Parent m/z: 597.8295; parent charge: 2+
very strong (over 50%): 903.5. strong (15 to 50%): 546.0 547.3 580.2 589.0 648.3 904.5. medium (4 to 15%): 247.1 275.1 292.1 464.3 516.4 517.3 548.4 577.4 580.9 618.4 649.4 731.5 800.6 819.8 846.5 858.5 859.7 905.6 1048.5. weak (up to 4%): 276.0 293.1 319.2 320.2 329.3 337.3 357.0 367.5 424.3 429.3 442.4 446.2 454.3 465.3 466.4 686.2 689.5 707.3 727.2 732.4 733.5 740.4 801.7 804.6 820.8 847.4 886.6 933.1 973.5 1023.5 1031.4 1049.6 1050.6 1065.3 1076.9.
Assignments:
903.5,y8
589.0,precursor-H2O^2+
904.5,y8 iso1
547.3,y4
648.3,b6
516.4,y9^2+
731.5,y6
292.1,b2
618.4,y5
858.5,b8
1048.5,b9
548.4,y4 iso1
464.3,b4
577.4,b5
846.5,y7
649.4,b6 iso1
275.1,b2-NH3
859.7,b8 iso1
1049.6,b9 iso1
732.4,y6 iso1
320.2,y2-NH3
886.6,y8-NH3
465.3,b4 iso1
337.3,y2
319.2,y2-H2O
847.4,y7 iso1
Top candidate: YKGDLAPLW(kyn)K (0.90)
Modified residues: oxidation to kynurenine on W9
Molecular formula: C57H87N13O15
Precursor mass error: -0.0 ppm
Share of listed intensity explained: 75%
Bonds covered: 8 of 9
Protein: Regulator of nonsense transcripts 1 (UPF1, Q92900)
Residues: 377-386
Organism: Homo sapiens
Observed mass: 1193.644 Da
Residues the ladder does not order: P7-L8

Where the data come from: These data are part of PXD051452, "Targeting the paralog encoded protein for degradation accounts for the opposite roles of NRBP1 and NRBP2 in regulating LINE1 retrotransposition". The biological source of the sample is Homo sapiens. Recorded for this sample: strain: MCF-7; material: cells; extract: immunoprecipitate, in-gel trypsin digest. Enzyme used for proteolysis: trypsin. The fragment scans are low resolution (about ±0.5 m/z).